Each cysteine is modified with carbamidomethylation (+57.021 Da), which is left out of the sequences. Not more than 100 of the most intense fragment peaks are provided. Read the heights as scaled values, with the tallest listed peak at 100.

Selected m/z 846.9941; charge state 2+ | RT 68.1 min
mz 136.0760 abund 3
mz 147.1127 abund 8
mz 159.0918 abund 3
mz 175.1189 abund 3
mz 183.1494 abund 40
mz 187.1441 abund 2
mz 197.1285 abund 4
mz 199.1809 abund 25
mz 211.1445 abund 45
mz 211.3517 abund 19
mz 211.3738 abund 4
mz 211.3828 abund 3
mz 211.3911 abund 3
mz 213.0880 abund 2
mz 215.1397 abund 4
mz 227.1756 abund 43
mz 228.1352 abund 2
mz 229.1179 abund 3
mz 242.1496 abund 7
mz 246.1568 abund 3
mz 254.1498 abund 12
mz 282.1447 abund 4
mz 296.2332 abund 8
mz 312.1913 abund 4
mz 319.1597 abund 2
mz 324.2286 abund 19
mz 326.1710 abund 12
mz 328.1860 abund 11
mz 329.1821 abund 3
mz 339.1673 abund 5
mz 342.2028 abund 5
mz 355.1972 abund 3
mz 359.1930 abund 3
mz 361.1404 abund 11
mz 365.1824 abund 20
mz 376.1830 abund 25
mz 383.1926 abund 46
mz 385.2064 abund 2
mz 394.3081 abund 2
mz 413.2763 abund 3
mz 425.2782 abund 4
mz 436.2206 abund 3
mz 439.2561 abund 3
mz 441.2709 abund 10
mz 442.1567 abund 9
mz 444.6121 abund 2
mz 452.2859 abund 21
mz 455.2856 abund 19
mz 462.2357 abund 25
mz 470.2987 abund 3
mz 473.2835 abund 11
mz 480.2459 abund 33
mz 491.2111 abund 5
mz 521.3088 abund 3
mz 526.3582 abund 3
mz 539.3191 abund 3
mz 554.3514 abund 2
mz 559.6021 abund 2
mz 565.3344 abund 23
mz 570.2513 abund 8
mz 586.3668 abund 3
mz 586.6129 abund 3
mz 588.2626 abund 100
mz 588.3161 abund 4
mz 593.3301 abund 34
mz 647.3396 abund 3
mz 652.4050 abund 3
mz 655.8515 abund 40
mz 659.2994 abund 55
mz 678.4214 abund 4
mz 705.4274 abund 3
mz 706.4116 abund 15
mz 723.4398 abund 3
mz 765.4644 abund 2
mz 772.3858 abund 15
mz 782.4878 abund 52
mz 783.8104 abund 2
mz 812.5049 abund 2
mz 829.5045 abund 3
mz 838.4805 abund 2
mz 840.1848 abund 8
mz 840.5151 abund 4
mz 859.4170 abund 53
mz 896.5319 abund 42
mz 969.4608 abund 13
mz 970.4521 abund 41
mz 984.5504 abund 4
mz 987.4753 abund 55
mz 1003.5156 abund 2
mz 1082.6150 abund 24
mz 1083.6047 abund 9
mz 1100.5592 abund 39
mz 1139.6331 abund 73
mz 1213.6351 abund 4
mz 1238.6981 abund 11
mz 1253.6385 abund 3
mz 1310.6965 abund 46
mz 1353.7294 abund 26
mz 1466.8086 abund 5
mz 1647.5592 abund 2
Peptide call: LLLDVGWNPVINLAR (confidence 0.99)
Calculated mass: 1691.9723 Da | Error: +0.8 ppm | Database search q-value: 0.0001 | Source protein: Penicillin-binding protein 1A (ponA, Q55683) | Position in protein: 602-616 | Order taken from the database: P9-V10, N12-L13
Marked peaks:
m/z 159.09: Imm-W
m/z 175.12: y1
m/z 199.18: a2
m/z 227.18: b2
m/z 246.16: y2
m/z 328.19: int. LDV
m/z 342.20: int. LLD
m/z 385.21: int. LDVG
m/z 441.27: int. LLDV
m/z 455.29: b4
m/z 473.28: y4
m/z 526.36: a5
m/z 554.35: b5
m/z 586.37: y5
m/z 765.46: y7-17
m/z 782.49: y7
m/z 838.48: p-17^2
m/z 896.53: y8
m/z 1082.62: y9
m/z 1139.63: y10
m/z 1238.70: y11
m/z 1353.73: y12
m/z 1466.81: y13

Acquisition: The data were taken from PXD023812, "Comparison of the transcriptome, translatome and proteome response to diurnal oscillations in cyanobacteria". organism=Synechocystis sp. PCC 6803 substr. GT-I. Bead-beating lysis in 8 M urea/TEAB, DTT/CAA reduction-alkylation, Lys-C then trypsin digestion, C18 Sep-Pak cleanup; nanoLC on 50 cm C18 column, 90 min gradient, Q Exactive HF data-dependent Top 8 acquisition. Sample conditions: strain: PCC 6803 substrain GT-I; material: cells; medium: BG-11; setting: turbidostat photobioreactor, artificial day-night light regime, 7% CO2. The digesting enzyme was trypsin. Mass spectrometer: Q Exactive HF. Fragmentation method: HCD.